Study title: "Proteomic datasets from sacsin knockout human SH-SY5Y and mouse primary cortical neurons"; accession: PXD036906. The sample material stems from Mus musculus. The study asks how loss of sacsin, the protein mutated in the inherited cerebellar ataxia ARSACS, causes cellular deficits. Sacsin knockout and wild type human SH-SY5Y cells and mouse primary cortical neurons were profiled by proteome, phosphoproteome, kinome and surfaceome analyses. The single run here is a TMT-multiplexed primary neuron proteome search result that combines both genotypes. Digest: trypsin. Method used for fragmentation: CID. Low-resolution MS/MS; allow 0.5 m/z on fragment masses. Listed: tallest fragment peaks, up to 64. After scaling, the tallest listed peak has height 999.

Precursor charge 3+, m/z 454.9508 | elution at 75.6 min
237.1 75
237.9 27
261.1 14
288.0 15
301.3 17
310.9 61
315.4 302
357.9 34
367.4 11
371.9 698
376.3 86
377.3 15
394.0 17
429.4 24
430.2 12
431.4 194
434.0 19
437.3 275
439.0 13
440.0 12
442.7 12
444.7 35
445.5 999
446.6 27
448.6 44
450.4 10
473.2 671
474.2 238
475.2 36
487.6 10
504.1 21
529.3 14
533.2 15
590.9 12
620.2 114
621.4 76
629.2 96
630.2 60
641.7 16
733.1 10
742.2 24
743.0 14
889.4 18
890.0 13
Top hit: [TMT6plex]-M[Oxidation]PRIMIK[TMT6plex] [80%]; else [TMT6plex]-YVHLFPK[TMT6plex] selected as M+1 [5%]
Peak assignments for the leading candidate: y1 = 376.3, y3 = 620.2, y3++ = 310.9, y5++ = 445.5, b3++ = 315.4, b4++ = 371.9, y1 isotope = 377.3